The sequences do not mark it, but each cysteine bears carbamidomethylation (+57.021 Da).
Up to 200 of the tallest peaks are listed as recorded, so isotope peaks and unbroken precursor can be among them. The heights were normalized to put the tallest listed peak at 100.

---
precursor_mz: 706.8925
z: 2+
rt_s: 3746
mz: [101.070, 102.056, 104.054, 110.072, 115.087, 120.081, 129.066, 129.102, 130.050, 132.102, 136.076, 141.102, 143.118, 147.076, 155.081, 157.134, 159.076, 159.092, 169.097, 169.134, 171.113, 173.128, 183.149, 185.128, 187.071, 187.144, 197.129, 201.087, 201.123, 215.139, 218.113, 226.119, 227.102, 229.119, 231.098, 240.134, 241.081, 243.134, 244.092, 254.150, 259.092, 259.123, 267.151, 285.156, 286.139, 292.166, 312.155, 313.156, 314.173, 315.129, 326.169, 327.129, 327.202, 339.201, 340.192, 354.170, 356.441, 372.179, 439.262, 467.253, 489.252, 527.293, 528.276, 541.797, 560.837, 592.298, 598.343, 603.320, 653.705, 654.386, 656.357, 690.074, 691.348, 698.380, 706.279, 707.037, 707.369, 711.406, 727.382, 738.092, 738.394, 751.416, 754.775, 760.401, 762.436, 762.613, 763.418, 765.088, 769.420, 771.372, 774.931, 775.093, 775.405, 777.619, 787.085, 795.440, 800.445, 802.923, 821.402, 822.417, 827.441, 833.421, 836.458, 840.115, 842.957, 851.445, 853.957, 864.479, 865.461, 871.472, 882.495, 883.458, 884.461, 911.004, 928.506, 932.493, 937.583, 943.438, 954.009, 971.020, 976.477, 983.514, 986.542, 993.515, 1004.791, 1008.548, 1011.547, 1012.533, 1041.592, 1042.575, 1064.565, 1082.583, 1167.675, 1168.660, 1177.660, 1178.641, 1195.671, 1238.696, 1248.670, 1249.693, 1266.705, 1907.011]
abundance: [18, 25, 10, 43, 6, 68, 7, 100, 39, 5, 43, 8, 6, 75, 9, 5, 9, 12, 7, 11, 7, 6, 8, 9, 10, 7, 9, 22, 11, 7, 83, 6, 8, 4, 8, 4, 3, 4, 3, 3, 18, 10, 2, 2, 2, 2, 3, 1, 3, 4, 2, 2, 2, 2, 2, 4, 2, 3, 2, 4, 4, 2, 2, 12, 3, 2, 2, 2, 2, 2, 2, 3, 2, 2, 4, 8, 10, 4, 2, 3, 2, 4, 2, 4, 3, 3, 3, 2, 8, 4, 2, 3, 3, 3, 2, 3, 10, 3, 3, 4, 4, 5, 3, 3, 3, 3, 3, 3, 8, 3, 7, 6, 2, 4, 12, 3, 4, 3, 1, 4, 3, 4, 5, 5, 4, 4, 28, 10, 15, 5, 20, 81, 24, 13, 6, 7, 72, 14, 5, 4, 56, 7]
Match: EEILQRLEAIAQ, probability 0.98
Modified residues: none
Error: +2.4 ppm
Intensity explained: 47%
Cleavages seen: 7 of 11
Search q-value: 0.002
Protein: Guanylin (Guca2a, P33680)
Residues: 89-100
Order not fixed by the main ion series: L4-R6, L7-E8
Identified fragments:
147.08	y1
218.11	y2
259.09	b2
372.18	b3
769.42	b6
1011.55	b8
1082.58	b9
541.80	b9(2+)
1195.67	b10
598.34	b10(2+)
1266.71	b11
129.07	y1-H2O
130.05	y1-NH3
201.09	y2-NH3
314.17	y3-NH3
241.08	b2-H2O
354.17	b3-H2O
467.25	b4-H2O
751.42	b6-H2O
1064.57	b9-H2O
1177.66	b10-H2O
1178.64	b10-NH3
102.06	a1
231.10	a2
1167.68	a10
698.38	p-NH3(2+)
157.13	internal AI-CO
185.13	internal AI
215.14	internal EI-CO
243.13	internal EI
527.29	internal QRLE
101.07	imm. Q

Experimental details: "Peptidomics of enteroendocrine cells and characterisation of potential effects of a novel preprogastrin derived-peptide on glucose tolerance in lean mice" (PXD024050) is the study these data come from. In terms of species, the sample is from Mus musculus. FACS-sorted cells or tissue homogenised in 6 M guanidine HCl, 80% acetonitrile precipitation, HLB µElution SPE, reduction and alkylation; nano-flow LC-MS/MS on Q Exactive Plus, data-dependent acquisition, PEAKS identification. The peptides were analyzed without enzymatic digestion.